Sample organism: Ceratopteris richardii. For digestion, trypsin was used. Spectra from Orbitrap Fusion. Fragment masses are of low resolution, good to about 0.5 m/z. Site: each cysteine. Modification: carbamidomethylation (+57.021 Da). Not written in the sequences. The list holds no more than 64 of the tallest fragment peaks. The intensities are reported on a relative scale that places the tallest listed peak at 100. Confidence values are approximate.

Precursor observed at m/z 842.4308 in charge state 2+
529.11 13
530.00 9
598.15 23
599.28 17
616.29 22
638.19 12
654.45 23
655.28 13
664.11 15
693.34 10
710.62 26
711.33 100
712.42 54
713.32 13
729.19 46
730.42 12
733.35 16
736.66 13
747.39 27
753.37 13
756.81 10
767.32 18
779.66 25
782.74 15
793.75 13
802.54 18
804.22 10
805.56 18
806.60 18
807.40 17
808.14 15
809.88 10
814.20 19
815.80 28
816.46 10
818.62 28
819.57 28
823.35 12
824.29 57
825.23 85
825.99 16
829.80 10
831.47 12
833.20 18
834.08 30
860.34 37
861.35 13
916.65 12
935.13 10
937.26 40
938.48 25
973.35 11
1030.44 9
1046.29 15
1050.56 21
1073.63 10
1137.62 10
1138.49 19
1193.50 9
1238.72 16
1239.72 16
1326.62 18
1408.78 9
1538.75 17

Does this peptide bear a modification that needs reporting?
Yes. Present: acetylation on the N-terminus.

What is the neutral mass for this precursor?
From (m/z − 1.00728) × 2 we get 1682.847 Da.

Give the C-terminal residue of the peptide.
The residue is lysine (K).

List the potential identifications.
{"(ac)-ASASSTSLILGPGSHEK": "99%"}

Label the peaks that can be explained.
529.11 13 b6-H2O
530.00 9 ?
598.15 23 ?
599.28 17 ?
616.29 22 b7-H2O
638.19 12 ?
654.45 23 y6 or y13-H2O²⁺
655.28 13 ?
664.11 15 ?
693.34 10 y7-H2O
710.62 26 ?
711.33 100 y7
712.42 54 y7+i
713.32 13 ?
729.19 46 b8-H2O
730.42 12 ?
733.35 16 ?
736.66 13 ?
747.39 27 b8
753.37 13 ?
756.81 10 ?
767.32 18 ?
779.66 25 ?
782.74 15 ?
793.75 13 ?
802.54 18 ?
804.22 10 ?
805.56 18 ?
806.60 18 ?
807.40 17 ?
808.14 15 ?
809.88 10 ?
814.20 19 ?
815.80 28 ?
816.46 10 ?
818.62 28 ?
819.57 28 ?
823.35 12 ?
824.29 57 y8
825.23 85 ?
825.99 16 ?
829.80 10 ?
831.47 12 ?
833.20 18 ?
834.08 30 ?
860.34 37 b9
861.35 13 b9+i
916.65 12 ?
935.13 10 ?
937.26 40 y9
938.48 25 ?
973.35 11 b10
1030.44 9 b11
1046.29 15 ?
1050.56 21 y10
1073.63 10 ?
1137.62 10 y11
1138.49 19 ?
1193.50 9 ?
1238.72 16 y12
1239.72 16 ?
1326.62 18 ?
1408.78 9 b15
1538.75 17 ?

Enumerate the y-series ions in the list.
y7, y8, y9, y10, y11 and y12.

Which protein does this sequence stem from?
Regulatory particle non-ATPase 13 (KP509_29G052500, A0A8T2R701), residues 2 to 18.